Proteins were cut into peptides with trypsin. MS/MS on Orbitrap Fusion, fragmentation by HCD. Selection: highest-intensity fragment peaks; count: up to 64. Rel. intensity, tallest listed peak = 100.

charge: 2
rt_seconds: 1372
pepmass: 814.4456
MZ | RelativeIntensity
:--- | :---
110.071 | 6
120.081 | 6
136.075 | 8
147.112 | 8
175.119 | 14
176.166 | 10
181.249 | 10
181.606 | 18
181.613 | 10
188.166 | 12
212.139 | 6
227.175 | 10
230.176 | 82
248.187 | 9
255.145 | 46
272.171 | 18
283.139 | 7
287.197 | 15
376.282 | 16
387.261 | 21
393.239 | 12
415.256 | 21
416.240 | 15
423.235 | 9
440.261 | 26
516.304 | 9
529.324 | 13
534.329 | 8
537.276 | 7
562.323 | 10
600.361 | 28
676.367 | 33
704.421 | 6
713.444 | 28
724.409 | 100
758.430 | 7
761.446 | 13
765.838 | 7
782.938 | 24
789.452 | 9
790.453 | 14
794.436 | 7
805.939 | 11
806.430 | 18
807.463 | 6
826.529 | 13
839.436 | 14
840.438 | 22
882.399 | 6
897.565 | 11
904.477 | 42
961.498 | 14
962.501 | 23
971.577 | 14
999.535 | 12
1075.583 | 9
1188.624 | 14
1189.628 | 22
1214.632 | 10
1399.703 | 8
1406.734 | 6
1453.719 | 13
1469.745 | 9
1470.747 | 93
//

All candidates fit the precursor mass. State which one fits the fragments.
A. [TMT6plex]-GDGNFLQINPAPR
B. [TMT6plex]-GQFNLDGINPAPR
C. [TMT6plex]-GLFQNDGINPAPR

B; [TMT6plex]-GQFNLDGINPAPR. Matched b and y ions stand at 5 for A, 12 for B and 9 for C.

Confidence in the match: confident, 99%
Fragment annotation: 175.119 y1, 272.171 y2, 440.261 y4, 724.409 y7, 839.436 y8, 415.256 b2, 562.323 b3, 676.367 b4, 789.452 b5, 904.477 b6, 961.498 b7, 1188.624 b9, 255.145 y2-NH3, 423.235 y4-NH3, 537.276 y5-NH3, 387.261 a2, 534.329 a3, 805.939 parent-NH3++, 283.139 NPA internal, 120.081 Imm-F